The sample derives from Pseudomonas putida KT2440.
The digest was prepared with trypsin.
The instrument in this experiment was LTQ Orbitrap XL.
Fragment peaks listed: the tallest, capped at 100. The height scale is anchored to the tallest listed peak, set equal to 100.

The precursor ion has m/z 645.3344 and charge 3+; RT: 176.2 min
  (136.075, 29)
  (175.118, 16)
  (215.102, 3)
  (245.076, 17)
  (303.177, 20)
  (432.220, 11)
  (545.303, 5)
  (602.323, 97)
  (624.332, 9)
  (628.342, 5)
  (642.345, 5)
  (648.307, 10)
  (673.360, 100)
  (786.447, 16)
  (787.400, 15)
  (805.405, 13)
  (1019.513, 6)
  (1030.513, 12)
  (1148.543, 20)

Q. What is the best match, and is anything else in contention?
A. EAKELAYVDEIAGLEQR 98%

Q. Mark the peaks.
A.
136.08  Y immonium
175.12  y1
215.10  internal VD
245.08  internal DE
303.18  y2
432.22  y3
545.30  y4
602.32  y5
624.33  b6-H2O
642.35  b6
673.36  y6
786.45  y7
787.40  b7-H2O
805.41  b7
1030.51  y9
1148.54  b10

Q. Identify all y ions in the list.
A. y1, y2, y3, y4, y5, y6, y7 and y9.